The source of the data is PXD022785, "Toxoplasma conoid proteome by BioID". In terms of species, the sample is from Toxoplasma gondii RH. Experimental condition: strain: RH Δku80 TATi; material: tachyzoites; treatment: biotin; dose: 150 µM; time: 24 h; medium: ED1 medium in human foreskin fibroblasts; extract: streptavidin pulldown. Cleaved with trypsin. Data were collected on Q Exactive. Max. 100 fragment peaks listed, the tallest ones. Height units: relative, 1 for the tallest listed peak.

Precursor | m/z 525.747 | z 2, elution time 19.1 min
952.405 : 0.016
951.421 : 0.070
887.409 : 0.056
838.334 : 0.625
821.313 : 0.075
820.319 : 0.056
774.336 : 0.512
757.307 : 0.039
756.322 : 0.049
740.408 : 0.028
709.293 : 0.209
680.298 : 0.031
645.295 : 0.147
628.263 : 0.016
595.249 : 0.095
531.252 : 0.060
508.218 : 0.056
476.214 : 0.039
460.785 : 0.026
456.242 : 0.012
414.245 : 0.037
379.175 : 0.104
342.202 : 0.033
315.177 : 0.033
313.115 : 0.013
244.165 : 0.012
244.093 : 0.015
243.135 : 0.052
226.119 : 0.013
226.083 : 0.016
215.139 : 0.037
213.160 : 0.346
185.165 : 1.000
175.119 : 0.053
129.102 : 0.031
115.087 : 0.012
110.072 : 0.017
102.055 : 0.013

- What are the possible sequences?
  VIENSEGM[+15.9949]R
ID confidence: 99%
Competing matches: none found

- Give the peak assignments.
  175.119: y1 +R; 379.175: y3 +GM[+15.9949]; 508.218: y4 +E; 595.249: y5 +S; 709.293: y6 +N; 838.334: y7 +E; 951.421: y8 +I; 476.214: y8++; 213.160: b2 +VI; 342.202: b3 +E; 456.242: b4 +N; 315.177: y3-CH4SO; 531.252: y5-CH4SO; 645.295: y6-CH4SO; 774.336: y7-CH4SO; 820.319: y7-H2O; 821.313: y7-NH3; 185.165: a2; 215.139: int(IE-CO); 226.083: int(EN-H2O); 243.135: int(IE); 244.093: int(EN); 102.055: Imm-E

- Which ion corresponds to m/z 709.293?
  m/z 709.293 corresponds to y6, i.e. the last 6 residues (NSEGMR), charge 1+.